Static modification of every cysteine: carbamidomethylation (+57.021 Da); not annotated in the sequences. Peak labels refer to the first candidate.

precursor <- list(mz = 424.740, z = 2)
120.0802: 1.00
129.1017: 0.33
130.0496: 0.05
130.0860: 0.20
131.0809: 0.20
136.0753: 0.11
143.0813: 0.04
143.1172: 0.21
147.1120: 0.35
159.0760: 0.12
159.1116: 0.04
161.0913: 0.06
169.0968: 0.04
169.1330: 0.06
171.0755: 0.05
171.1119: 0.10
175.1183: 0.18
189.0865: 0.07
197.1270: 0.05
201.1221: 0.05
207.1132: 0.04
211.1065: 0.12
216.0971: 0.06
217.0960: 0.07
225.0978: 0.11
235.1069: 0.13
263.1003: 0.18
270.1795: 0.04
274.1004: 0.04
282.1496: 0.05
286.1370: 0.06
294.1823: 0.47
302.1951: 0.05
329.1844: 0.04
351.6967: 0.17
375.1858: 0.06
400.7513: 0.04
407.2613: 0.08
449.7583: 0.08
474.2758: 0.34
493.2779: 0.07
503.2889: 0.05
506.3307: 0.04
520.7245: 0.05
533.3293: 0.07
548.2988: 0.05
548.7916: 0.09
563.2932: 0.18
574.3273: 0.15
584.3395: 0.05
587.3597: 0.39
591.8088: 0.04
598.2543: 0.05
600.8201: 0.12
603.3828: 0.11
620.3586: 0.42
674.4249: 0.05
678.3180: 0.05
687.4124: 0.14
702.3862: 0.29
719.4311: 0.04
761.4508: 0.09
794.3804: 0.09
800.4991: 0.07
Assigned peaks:
* 147.11 = y1
* 533.33 = y5
* 620.36 = y6
* 719.43 = y7
* 130.05 = b1
* 129.10 = y1-18
* 130.09 = y1-17
* 211.11 = b2-18
* 201.12 = a2
ID: [Acetyl]-SVSTSVVK
Confidence in the match: 0.98
Chemical formula: C36H65N9O14
Monoisotopic mass: 847.4651 Da
Matched intensity: 20%
Cleavages seen: 4 of 7
Organism: Caenorhabditis elegans

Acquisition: The sample was obtained from Caenorhabditis elegans. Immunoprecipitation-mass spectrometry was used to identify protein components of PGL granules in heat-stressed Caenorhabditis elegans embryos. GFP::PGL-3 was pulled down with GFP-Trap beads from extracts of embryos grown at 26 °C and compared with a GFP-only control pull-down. Conditions of this sample: material: embryos; treatment: heat stress (26 °C); extract: GFP-Trap immunoprecipitation. The sample was digested using trypsin. Setup: Orbitrap Exploris 480, HCD.